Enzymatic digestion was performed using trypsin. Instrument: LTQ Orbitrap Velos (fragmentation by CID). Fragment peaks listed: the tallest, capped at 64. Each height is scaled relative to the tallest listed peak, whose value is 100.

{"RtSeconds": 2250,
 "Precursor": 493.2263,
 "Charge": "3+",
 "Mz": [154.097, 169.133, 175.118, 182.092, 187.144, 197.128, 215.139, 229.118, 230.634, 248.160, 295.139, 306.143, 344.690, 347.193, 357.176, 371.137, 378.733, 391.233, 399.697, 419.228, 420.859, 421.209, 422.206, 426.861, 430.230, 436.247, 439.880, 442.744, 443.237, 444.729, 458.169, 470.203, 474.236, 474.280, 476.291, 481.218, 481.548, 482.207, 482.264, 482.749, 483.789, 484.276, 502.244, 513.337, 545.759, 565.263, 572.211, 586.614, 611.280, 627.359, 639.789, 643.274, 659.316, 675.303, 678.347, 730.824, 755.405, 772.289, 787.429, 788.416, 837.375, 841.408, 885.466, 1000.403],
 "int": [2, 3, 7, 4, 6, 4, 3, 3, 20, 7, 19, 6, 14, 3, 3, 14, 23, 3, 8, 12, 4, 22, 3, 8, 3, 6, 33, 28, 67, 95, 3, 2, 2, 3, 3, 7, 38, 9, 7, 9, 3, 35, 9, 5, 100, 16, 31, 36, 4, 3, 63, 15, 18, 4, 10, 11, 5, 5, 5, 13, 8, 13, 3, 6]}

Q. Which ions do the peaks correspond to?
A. [(175.118, "y1+ +R"), (230.634, "y3++ +RE"), (344.690, "y5++ +ID"), (444.729, "y7++ +AE"), (502.244, "y8++ +D"), (545.759, "y9++ +S"), (611.280, "y10++ +M"), (639.789, "y11++ +G"), (426.861, "y11+++"), (675.303, "y12++ +A"), (443.237, "y3-NH3+"), (182.092, "b2-H2O+"), (371.137, "b4-NH3+"), (458.169, "b5-NH3+"), (572.211, "b6-H2O+"), (772.289, "b8-H2O+"), (1000.403, "b10-H2O+"), (643.274, "b12-H2O++"), (229.118, "ID internal")]

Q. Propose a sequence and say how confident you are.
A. QAGMSDAEIDRER
Est. probability: 99%
Not ruled out: none close